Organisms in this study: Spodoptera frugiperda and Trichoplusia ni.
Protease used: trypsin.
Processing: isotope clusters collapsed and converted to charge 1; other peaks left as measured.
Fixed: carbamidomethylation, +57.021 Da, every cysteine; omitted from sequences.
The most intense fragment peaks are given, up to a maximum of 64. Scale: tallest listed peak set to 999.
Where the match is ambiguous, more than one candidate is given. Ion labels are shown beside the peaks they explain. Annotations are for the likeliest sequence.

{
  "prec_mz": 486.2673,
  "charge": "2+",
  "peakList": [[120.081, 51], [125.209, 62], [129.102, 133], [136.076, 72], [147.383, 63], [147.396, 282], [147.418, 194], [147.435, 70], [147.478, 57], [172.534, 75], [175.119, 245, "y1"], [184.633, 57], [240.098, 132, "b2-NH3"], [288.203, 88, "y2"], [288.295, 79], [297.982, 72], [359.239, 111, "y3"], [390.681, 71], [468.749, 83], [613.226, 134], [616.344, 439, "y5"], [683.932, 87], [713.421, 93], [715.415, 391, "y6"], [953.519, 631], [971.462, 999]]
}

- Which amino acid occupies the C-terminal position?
  It is arginine (R).

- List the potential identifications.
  {"QQVEQALR": "high, 99%"}

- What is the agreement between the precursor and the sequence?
  The calculated m/z equals 486.2671; accordingly, the error equals +0.5 ppm.